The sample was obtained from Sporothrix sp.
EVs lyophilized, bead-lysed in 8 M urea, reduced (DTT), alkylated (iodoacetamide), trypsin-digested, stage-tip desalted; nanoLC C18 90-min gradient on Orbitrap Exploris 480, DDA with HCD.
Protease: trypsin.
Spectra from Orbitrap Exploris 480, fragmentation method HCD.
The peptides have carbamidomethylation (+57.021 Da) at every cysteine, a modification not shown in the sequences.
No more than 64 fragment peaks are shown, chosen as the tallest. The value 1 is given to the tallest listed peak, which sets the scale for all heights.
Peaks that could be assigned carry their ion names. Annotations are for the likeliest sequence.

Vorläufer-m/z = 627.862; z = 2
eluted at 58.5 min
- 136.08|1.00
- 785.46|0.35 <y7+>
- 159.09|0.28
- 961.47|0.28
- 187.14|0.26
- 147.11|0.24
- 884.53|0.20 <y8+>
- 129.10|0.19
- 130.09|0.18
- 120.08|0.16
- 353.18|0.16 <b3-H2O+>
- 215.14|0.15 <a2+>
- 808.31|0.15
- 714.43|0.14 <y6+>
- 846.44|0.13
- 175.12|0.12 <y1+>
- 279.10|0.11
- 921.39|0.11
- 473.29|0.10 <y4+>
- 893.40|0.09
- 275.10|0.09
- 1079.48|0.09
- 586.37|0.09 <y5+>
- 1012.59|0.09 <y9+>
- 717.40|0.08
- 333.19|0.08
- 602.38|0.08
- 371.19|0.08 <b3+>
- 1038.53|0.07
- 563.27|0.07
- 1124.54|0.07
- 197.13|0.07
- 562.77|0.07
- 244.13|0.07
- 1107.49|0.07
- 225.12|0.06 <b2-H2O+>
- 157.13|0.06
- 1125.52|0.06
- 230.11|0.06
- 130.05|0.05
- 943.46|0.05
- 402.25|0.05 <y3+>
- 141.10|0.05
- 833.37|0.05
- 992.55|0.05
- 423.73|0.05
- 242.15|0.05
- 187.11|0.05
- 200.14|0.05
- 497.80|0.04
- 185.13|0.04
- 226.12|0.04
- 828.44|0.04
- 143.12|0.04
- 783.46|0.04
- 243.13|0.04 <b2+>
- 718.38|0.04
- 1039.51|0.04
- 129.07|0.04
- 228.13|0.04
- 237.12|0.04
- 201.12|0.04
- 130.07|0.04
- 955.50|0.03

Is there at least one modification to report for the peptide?
No, there is none to report.

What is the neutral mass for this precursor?
Neutral mass = 2 × (m/z − 1.00728) = 1253.709 Da.

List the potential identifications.
* ELQVAQLAVQR (confident, 99%)

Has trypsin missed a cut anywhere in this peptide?
Missed cleavages: none.